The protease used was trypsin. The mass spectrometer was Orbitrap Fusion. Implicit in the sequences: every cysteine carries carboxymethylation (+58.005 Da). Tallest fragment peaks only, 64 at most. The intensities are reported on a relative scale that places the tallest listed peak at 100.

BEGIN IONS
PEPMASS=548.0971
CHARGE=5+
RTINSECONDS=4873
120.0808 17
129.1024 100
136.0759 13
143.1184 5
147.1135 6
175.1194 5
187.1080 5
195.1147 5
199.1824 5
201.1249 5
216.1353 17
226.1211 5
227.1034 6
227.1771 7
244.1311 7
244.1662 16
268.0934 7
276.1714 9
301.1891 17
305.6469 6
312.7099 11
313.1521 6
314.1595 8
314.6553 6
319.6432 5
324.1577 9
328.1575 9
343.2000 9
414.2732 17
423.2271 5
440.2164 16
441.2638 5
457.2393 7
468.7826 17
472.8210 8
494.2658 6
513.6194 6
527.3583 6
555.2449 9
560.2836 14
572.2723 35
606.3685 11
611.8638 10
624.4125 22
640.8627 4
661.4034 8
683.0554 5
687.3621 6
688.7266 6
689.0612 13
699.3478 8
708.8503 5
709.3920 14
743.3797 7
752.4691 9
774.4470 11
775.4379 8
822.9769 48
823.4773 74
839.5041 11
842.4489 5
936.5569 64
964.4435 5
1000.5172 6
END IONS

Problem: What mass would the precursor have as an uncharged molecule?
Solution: The m/z less the proton mass (1.00728), all multiplied by 5, is 2735.449 Da.

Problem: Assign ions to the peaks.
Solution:
147.11	y1 +K
244.17	y2 +P
301.19	y3 +G
414.27	y4 +I
527.36	y5 +I
624.41	y6 +P
312.71	y6++
752.47	y8 +GA
839.50	y9 +S
936.56	y10 +P
468.78	y10++
611.86	y13++ +ASK
661.40	y14++ +V
441.26	y14+++
774.45	y16++ +PE
822.98	y17++ +P
688.73	y21+++
244.13	b2 +KD
343.20	b3 +V
457.24	b4 +N
572.27	b5 +D
964.44	b9
129.10	y1-H2O
226.12	b2-H2O
227.10	b2-NH3
440.22	b4-NH3
555.24	b5-NH3
328.16	b6-H2O++
699.35	b13-H2O++
216.14	a2
195.11	internal-PP
199.18	internal-II-CO
227.18	internal-II
276.17	internal-FK
313.15	internal-PSGA
324.16	internal-PPE
423.23	internal-PPEV
494.27	internal-PPEVA
120.08	immonium F
689.06	y21+++ isotope
823.48	y17++ isotope

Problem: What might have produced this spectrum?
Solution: KDVNDTGSFKPPEVASKPSGAPIIGPK - 0.99

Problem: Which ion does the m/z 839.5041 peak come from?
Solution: The peak at m/z 839.5041 belongs to y9, i.e. the last 9 residues (SGAPIIGPK), charge 1+.